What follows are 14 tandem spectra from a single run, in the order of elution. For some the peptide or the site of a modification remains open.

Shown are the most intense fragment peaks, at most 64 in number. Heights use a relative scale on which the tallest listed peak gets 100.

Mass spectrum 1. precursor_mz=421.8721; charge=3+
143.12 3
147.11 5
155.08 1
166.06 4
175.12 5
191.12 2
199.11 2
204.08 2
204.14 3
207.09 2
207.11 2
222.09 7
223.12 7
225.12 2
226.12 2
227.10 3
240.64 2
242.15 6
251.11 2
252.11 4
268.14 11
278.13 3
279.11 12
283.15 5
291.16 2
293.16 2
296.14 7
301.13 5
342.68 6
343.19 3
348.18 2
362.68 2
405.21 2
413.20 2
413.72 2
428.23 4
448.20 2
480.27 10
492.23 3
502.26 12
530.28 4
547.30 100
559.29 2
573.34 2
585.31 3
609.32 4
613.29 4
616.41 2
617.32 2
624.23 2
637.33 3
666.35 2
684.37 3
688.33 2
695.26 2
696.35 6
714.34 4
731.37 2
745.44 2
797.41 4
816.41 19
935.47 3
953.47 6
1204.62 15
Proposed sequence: FYHPEK[+14.0157]EDGK
Match confidence: 20%
Lower-ranked matches: FYHPEKE[+14.0157]DGK - 10%; FYHPEKED[+14.0157]GK - 5%
These differ only in where the modification sits.
Assignments for the leading candidate: y1 = 147.11; y2 = 204.14; a2 = 283.15; b3 = 448.20; b6 = 816.41; y8-H2O = 935.47; y8 = 953.47

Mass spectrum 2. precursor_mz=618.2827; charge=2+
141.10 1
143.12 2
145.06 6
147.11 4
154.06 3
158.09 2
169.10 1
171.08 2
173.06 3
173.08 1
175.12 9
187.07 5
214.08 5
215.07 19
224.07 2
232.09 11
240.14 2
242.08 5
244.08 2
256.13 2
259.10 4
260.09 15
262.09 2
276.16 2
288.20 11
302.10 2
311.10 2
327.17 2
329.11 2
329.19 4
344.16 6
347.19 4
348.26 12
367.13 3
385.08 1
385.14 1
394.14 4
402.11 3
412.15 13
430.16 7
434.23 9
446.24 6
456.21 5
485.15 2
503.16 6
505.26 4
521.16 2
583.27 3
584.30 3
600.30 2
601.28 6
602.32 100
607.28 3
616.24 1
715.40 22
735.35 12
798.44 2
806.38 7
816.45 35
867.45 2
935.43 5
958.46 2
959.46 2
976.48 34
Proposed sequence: [+57.0215]-DSC[+57.0215]TLPASAEK
Match confidence: 85%
Lower-ranked matches: none
Elemental formula: C49H82N14O21S; Monoisotopic mass: 1234.5500 Da; Bonds covered: 10 of 10; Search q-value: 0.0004; Order taken from the database: none
Assignments: internal-PA-CO = 141.10; a1 = 145.06; y1 = 147.11; internal-PA = 169.10; b1 = 173.06; a2 = 232.09; b2-H2O = 242.08; internal-C[+57.0215]T-H2O = 244.08; internal-PAS = 256.13; b2 = 260.09; internal-C[+57.0215]T = 262.09; y2 = 276.16; internal-PASA = 327.17; y3 = 347.19; b3-H2O = 402.11; y4 = 434.23; internal-PASAE = 456.21; b4-H2O = 503.16; y5 = 505.26; b4 = 521.16; y6-H2O = 584.30; y6 = 602.32; b5-H2O = 616.24; y7 = 715.40; y8-H2O = 798.44; y8 = 816.45; y9-NH3 = 959.46; y9 = 976.48

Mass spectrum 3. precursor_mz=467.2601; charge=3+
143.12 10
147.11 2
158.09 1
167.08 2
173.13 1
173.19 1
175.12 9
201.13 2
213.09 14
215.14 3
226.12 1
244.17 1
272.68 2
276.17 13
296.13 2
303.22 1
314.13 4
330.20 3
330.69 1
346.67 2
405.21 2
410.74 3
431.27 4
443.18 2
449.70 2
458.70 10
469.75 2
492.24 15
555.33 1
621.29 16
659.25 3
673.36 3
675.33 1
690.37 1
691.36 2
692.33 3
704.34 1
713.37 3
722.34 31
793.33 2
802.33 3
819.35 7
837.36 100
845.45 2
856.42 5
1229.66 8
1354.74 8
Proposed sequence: [+57.0215]-LLRDADDLQKR
Match confidence: 40%
Lower-ranked matches: none
Assignments: a1 = 143.12; y1-NH3 = 158.09; y1 = 175.12; y4++ = 272.68; y2 = 303.22; y5++ = 330.20; y3 = 431.27; b4 = 555.33; y7 = 845.45; b7 = 856.42; y10 = 1229.66

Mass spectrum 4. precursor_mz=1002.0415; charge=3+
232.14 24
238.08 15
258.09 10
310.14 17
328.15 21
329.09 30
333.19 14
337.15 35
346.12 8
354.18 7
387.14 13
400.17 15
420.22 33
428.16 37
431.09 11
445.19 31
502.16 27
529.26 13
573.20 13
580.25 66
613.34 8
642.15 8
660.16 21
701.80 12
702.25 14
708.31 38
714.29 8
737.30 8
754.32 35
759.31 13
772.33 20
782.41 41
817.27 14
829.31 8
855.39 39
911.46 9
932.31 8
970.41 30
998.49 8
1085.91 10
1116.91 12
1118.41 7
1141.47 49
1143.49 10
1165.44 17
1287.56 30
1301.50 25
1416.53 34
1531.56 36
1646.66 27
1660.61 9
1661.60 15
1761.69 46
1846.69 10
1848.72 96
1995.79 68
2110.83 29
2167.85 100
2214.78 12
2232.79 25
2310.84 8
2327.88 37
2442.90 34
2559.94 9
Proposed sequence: [+57.0215]-QC[+57.0215]VPTEPC[+57.0215]EDAEDDC[+57.0215]GNDFQC[+57.0215]STGR
Match confidence: 75%
Lower-ranked matches: none
Assignments: y2 = 232.14; internal-PC[+57.0215] = 258.09; internal-PTE-H2O = 310.14; internal-PTE = 328.15; b2-NH3 = 329.09; y3 = 333.19; b2 = 346.12; internal-EPC[+57.0215] = 387.14; y4 = 420.22; b3-NH3 = 428.16; b3 = 445.19; internal-PC[+57.0215]ED = 502.16; internal-PC[+57.0215]EDA = 573.20; y5 = 580.25; internal-PC[+57.0215]EDAE = 702.25; y6 = 708.31; internal-PTEPC[+57.0215]E = 714.29; b6-H2O = 754.32; b6 = 772.33; y7 = 855.39; y8 = 970.41; y19++ = 1116.91; y10 = 1141.47; y11 = 1301.50; y12 = 1416.53; y13 = 1531.56; y14 = 1660.61; y19-H2O = 2214.78; y19 = 2232.79; y22 = 2559.94

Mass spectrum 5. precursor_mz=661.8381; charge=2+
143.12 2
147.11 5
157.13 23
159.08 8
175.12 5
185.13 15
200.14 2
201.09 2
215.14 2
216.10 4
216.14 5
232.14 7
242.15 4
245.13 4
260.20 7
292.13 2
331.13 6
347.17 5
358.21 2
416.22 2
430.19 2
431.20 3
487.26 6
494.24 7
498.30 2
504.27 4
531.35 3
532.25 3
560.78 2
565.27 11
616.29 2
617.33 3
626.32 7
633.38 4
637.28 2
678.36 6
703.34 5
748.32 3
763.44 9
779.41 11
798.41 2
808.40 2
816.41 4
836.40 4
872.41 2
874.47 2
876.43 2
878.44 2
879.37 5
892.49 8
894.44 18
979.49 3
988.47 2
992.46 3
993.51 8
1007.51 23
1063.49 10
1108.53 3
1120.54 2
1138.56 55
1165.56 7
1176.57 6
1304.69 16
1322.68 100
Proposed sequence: ALMDETMK[+14.0157]ELK
Match confidence: 75%
Lower-ranked matches: ALMDETMKE[+14.0157]LK - 15%
These differ only in where the modification sits.
Assignments for the leading candidate: y1 = 147.11; a2 = 157.13; b2 = 185.13; y2 = 260.20; b4 = 431.20; y4 = 531.35; b9++ = 532.25; y9-H2O++ = 560.78; y10-H2O++ = 617.33; y10++ = 626.32; y6 = 763.44; y7-H2O = 874.47; y7 = 892.49; y8 = 1007.51; b9 = 1063.49; y9-H2O = 1120.54; y9 = 1138.56; b10 = 1176.57; precursor = 1322.68

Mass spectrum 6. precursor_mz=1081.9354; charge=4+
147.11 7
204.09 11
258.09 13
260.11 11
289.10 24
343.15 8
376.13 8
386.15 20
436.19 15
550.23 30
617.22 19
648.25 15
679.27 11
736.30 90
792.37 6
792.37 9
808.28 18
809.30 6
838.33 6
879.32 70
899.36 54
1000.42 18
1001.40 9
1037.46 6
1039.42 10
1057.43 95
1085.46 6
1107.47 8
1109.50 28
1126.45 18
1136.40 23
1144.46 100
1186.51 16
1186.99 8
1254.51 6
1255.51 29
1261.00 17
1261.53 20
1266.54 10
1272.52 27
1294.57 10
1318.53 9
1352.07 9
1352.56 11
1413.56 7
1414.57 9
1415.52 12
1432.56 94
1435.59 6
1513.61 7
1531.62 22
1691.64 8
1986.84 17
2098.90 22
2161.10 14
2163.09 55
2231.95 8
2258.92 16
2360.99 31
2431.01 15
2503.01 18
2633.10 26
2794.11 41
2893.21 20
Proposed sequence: FDPC[+57.0215]QC[+57.0215]APC[+57.0215]PNN[+0.9840]GRPTLSGTEC[+57.0215]LC[+57.0215]VC[+57.0215]QSGTYGENC[+57.0215]EK
Match confidence: 65%
Lower-ranked matches: FDPC[+57.0215]QC[+57.0215]APC[+57.0215]PNNGR[+0.9840]PTLSGTEC[+57.0215]LC[+57.0215]VC[+57.0215]QSGTYGENC[+57.0215]EK - 20%; FDPC[+57.0215]QC[+57.0215]APC[+57.0215]PN[+0.9840]NGRPTLSGTEC[+57.0215]LC[+57.0215]VC[+57.0215]QSGTYGENC[+57.0215]EK - 10%
These differ only in where the modification sits.
Assignments for the leading candidate: y1 = 147.11; internal-PC[+57.0215] = 258.09; internal-C[+57.0215]V = 260.11; internal-C[+57.0215]Q = 289.10; internal-C[+57.0215]QS = 376.13; internal-PC[+57.0215]Q = 386.15; y3 = 436.19; y4 = 550.23; internal-PC[+57.0215]QC[+57.0215]A = 617.22; b5 = 648.25; y5 = 679.27; y6 = 736.30; b6 = 808.28; b14++ = 838.33; b7 = 879.32; y7 = 899.36; y8 = 1000.42; y9-H2O = 1039.42; y9 = 1057.43; b20-H2O++ = 1107.47; y19++ = 1126.45; b9 = 1136.40; y10 = 1144.46; y11-H2O = 1254.51; y11-NH3 = 1255.51; b22++ = 1261.00; y11 = 1272.52; y12-NH3 = 1415.52; y12 = 1432.56; y13-H2O = 1513.61; y13 = 1531.62; y14 = 1691.64; b17 = 1986.84; b20 = 2231.95; b21 = 2360.99; b22-H2O = 2503.01; y23-NH3 = 2633.10; b24 = 2794.11; b25 = 2893.21

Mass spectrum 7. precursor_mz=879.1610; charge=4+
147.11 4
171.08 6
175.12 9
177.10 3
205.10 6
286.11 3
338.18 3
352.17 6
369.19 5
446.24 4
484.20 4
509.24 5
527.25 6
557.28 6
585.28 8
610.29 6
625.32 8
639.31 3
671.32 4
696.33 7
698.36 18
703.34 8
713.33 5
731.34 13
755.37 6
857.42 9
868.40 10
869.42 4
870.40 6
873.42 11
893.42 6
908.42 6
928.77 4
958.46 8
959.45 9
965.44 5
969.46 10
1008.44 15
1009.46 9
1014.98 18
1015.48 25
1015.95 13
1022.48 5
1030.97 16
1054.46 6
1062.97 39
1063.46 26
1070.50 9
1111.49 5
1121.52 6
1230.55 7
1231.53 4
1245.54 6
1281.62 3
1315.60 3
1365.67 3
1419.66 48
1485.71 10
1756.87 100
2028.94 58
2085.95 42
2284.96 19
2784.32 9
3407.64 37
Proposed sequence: GFP[+15.9949]GDAGLP[+15.9949]GPP[+15.9949]GFLGP[+15.9949]P[+15.9949]GPAGTP[+15.9949]GQIDC[+57.0215]DTDVKR
Match confidence: 30%
Lower-ranked matches: none
Assignments: y1 = 175.12; a2 = 177.10; b2 = 205.10; internal-P[+15.9949]GD = 286.11; internal-P[+15.9949]P[+15.9949]GPAG = 509.24; internal-P[+15.9949]GQID = 527.25; y18+++ = 639.31; b8-H2O = 713.33; b8 = 731.34; y16++ = 873.42; y7 = 893.42; y18++ = 958.46; y8 = 1008.44; y19++ = 1014.98; y9 = 1121.52; b14 = 1315.60; y12 = 1419.66; b16 = 1485.71; y19 = 2028.94; y20 = 2085.95

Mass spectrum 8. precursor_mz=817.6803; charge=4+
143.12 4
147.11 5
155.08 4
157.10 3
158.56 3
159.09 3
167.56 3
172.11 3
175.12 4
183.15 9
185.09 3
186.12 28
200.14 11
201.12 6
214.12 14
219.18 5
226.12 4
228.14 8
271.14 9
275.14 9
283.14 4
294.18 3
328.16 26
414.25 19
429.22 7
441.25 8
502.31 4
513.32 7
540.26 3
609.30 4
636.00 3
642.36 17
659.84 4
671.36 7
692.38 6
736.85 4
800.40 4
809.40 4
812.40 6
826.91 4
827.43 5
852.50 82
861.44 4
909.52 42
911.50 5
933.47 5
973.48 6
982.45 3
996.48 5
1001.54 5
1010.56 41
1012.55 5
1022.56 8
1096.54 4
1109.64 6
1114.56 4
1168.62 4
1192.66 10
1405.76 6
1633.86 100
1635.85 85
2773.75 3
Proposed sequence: [+57.0215]-GVNIGGAGSYIYEKPLAEGPQVTGPIEVPAAR
Match confidence: 35%
Lower-ranked matches: none
Assignments: internal-GP = 155.08; y1 = 175.12; a2 = 186.12; internal-NI-CO = 200.14; internal-VT = 201.12; b2 = 214.12; internal-PQ = 226.12; internal-NI = 228.14; b3 = 328.16; y4 = 414.25; b4 = 441.25; y5 = 513.32; b7-NH3 = 609.30; y6 = 642.36; y8 = 852.50; y9 = 909.52; y10 = 1010.56; y11 = 1109.64

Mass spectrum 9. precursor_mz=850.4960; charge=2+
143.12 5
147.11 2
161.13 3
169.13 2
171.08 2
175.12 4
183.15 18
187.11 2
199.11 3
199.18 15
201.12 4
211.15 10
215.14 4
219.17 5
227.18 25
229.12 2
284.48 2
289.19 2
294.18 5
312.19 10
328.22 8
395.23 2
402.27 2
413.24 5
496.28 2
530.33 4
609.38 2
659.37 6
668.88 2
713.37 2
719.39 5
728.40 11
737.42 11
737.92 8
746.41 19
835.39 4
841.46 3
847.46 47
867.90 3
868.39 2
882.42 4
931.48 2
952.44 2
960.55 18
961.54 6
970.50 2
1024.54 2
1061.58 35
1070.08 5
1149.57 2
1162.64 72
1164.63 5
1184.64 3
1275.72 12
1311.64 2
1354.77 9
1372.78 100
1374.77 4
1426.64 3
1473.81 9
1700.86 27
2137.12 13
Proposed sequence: none found

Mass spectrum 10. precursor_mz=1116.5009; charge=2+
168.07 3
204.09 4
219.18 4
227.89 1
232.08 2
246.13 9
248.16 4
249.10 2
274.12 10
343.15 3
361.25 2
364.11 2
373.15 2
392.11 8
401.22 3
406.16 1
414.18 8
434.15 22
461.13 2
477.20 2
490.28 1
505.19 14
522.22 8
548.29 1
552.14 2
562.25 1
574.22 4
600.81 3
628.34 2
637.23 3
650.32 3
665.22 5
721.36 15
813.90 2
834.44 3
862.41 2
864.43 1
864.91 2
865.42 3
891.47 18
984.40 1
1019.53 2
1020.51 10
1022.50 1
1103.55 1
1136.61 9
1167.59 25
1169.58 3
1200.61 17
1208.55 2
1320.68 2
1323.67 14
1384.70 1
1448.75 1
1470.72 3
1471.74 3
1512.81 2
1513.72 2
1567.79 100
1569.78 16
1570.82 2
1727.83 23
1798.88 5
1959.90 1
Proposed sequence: C[+57.0215]LC[+57.0215]AC[+57.0215]PFKFEGIAC[+57.0215]EISK[+42.0106]
Match confidence: 35%
Lower-ranked matches: none
Assignments: internal-C[+57.0215]A = 232.08; a2 = 246.13; b2 = 274.12; internal-C[+57.0215]AC[+57.0215] = 392.11; a3 = 406.16; b3 = 434.15; a4 = 477.20; b4 = 505.19; a5 = 637.23; b5 = 665.22; y14++ = 864.43; y11 = 1323.67; y12 = 1470.72; y12 isotope = 1471.74; y13 = 1567.79; y14 = 1727.83; y15 = 1798.88

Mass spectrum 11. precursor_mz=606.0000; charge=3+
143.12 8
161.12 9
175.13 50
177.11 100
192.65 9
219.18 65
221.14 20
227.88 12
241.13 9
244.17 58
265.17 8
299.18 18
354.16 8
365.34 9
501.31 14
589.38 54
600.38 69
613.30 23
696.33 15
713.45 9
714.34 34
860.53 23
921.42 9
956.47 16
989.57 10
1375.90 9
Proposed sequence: [+57.0215]-LQEGQTLEFLVASVPK
Match confidence: 75%
Lower-ranked matches: none
Assignments: a1 = 143.12; y2 = 244.17; b2 = 299.18; y5 = 501.31; y6 = 600.38; b5 = 613.30; b6-H2O = 696.33; y7 = 713.45; b6 = 714.34; y8 = 860.53; b8 = 956.47; y9 = 989.57

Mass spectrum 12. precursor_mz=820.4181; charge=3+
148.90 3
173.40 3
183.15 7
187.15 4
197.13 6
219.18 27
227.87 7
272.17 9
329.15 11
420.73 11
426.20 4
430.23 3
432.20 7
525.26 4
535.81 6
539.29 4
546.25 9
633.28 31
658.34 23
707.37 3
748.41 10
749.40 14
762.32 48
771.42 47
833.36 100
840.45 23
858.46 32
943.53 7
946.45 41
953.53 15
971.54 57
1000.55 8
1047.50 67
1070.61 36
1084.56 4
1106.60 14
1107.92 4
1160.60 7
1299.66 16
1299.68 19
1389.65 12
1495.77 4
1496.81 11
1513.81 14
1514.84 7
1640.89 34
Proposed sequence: [+57.0215]-MRDVVLSIVNDLTIAESNC[+57.0215]PR
Match confidence: 60%
Lower-ranked matches: MRD[+57.0215]VVLSIVNDLTIAESNC[+57.0215]PR - 5%; M[+57.0215]RDVVLSIVNDLTIAESNC[+57.0215]PR - 5%
These differ only in where the modification sits.
Assignments for the leading candidate: y2 = 272.17; internal-VND = 329.15; b7-H2O++ = 420.73; y3 = 432.20; b9++ = 535.81; y4 = 546.25; y5 = 633.28; b5 = 658.34; y6 = 762.32; b6 = 771.42; y7 = 833.36; b7-H2O = 840.45; b7 = 858.46; y8 = 946.45; b8-H2O = 953.53; b8 = 971.54; y9 = 1047.50; b9 = 1070.61; b11 = 1299.68; y12 = 1389.65; b13 = 1513.81

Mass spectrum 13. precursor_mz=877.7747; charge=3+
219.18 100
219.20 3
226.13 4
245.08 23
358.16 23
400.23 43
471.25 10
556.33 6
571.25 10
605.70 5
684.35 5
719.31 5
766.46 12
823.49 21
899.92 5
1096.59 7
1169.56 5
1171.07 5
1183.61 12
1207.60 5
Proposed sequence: DELLFPSWEALFSGSEGPLK[+27.9949]PGAR
Match confidence: 40%
Lower-ranked matches: none
Assignments: b2 = 245.08; b3 = 358.16; y4 = 400.23; b4 = 471.25; y5 = 556.33; internal-PSWEA = 571.25; y7 = 766.46; y8 = 823.49; y11 = 1096.59; y12 = 1183.61

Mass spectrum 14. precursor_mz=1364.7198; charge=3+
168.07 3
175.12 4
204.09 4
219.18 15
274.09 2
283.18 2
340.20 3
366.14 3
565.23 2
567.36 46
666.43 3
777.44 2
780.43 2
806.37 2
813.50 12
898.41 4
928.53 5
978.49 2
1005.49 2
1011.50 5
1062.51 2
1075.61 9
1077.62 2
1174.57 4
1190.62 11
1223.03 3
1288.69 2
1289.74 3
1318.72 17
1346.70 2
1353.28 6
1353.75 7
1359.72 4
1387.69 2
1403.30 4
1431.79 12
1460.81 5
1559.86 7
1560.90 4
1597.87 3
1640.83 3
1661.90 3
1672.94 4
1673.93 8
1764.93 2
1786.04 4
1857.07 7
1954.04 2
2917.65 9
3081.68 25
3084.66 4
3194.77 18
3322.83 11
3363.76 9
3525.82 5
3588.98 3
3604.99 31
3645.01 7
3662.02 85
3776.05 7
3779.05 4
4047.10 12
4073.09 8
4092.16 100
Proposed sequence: [+57.0215]-WEDPGKQLYNVEATSYALLALLQLKDFDFVPPVVR
Match confidence: 65%
Lower-ranked matches: none
Assignments: y1 = 175.12; internal-PGK = 283.18; y5 = 567.36; y6 = 666.43; y13++ = 780.43; y7 = 813.50; b7 = 898.41; y8 = 928.53; b8 = 1011.50; y9 = 1075.61; y19++ = 1077.62; b9 = 1174.57; y10 = 1190.62; y11 = 1318.72; b11 = 1387.69; y12 = 1431.79; y13 = 1559.86; y28++ = 1597.87; y29++ = 1661.90; y14 = 1672.94; y14 isotope = 1673.93; y15 = 1786.04; y16 = 1857.07; y27 = 3081.68; y28 = 3194.77; y29 = 3322.83; b30 = 3525.82; y32 = 3604.99; precursor = 4092.16

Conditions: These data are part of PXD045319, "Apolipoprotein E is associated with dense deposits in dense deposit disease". This one is from Homo sapiens. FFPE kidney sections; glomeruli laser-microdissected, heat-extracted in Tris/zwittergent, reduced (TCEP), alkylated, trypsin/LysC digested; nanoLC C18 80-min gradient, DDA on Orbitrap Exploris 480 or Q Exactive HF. Recorded for this sample: material: laser-microdissected glomeruli (FFPE kidney biopsy); clinical group: dense deposit disease. Protease for the digest: trypsin.